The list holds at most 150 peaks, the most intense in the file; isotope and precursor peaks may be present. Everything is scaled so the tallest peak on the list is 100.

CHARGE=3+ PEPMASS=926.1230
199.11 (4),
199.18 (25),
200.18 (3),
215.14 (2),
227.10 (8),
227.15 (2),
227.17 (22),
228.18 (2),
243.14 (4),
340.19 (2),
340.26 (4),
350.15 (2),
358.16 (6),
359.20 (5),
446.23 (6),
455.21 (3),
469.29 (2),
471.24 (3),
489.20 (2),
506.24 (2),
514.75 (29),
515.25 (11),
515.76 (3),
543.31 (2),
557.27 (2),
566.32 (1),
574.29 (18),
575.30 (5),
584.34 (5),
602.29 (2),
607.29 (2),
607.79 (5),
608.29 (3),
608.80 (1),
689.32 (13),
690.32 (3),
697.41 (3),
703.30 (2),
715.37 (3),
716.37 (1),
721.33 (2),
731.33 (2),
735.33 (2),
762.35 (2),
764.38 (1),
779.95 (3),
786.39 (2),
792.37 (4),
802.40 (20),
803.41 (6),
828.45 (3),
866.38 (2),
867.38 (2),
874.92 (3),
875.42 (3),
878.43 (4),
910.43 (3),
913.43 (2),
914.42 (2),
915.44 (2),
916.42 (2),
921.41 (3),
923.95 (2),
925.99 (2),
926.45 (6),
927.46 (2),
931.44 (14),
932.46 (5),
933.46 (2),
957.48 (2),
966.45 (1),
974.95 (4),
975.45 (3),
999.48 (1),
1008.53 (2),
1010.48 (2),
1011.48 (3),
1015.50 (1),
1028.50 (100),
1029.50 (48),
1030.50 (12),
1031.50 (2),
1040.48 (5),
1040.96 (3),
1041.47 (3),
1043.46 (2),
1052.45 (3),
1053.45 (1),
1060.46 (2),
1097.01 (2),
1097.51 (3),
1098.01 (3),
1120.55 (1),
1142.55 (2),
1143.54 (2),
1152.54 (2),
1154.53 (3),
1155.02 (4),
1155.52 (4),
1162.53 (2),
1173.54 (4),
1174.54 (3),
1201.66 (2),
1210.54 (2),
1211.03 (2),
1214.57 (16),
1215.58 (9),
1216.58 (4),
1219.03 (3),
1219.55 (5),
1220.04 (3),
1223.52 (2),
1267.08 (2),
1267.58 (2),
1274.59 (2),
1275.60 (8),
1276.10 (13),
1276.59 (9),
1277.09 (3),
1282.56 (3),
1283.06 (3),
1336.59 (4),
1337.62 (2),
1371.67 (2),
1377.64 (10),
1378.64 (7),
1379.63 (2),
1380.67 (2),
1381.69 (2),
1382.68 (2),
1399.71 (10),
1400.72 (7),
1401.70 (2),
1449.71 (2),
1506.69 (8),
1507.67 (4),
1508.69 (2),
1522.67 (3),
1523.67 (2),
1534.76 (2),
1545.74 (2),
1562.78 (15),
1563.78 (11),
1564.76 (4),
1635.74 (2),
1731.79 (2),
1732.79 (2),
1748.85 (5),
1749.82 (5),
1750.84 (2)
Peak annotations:
- y3, 359.20
- y4, 446.23
- y5, 574.29
- y6, 689.32
- y7, 802.40
- y8, 931.44
- y9, 1028.50
- y9++, 514.75
- y10, 1214.57
- y10++, 607.79
- y11, 1377.64
- y12, 1506.69
- y15++, 910.43
- y16++, 974.95
- y17++, 1040.48
- y18++, 1097.01
- y19++, 1154.53
- y20++, 1219.03
- y21++, 1275.60
- b2, 227.17
- b3, 340.26
- b4, 469.29
- b6, 697.41
- b7, 828.45
- b8, 957.48
- b12, 1399.71
- b13, 1562.78
- b14, 1748.85
- b14++, 874.92
- y5-NH3, 557.27
- y8-H2O, 913.43
- y8-NH3, 914.42
- y9-H2O, 1010.48
- y9-NH3, 1011.48
- y9-NH3++, 506.24
- y14-NH3, 1731.79
- y16-NH3++, 966.45
- y20-NH3++, 1210.54
- y21-NH3++, 1267.08
- b5-H2O, 566.32
- b12-H2O, 1381.69
- b13-NH3, 1545.74
- a2, 199.18
- PE-CO internal, 199.11
- LE-CO internal, 215.14
- PE internal, 227.10
- LE internal, 243.14
- PEL internal, 340.19
- YW internal, 350.15
- LED internal, 358.16
- PELD internal, 455.21
- ILED internal, 471.24
- EDLM internal, 489.20
- KEYW internal, 607.29
- a2 isotope, 200.18
- b2 isotope, 228.18
- y9++ isotope, 515.25
- y9++ 2nd isotope, 515.76
- y5 isotope, 575.30
- y10++ isotope, 608.29
- y6 isotope, 690.32
- y7 isotope, 803.41
- b14++ isotope, 875.42
- y16++ isotope, 975.45
- y9 isotope, 1029.50
- y9 2nd isotope, 1030.50
- y9 3rd isotope, 1031.50
- y19++ isotope, 1155.02
- y19++ 2nd isotope, 1155.52
- y20-NH3++ isotope, 1211.03
- y10 isotope, 1215.58
- y10 2nd isotope, 1216.58
- y21-NH3++ isotope, 1267.58
- y21++ isotope, 1276.10
- y11 isotope, 1378.64
- y11 2nd isotope, 1379.63
- b12-H2O isotope, 1382.68
- b12 isotope, 1400.72
- b13 isotope, 1563.78
- y14-NH3 isotope, 1732.79
Putative IDs:
  LILEDLMEANKEYWPELDQSPSR: confident
Elemental formula: C123H190N30O41S | Theoretical neutral mass: 2775.3425 Da | Backbone bonds with an ion: 17 of 22 | Taxon: Bacillus atrophaeus | Measured neutral mass: 2775.347 Da | Order taken from the database: A9-K11, P21-R23

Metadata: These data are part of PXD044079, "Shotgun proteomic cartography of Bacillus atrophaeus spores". This one is from Bacillus atrophaeus ATCC 9372. Sample details: strain: ATCC 9372; material: spores; extract: SDS-PAGE single band, trypsin digest. The proteins had been digested by trypsin. Data were collected on Q Exactive HF.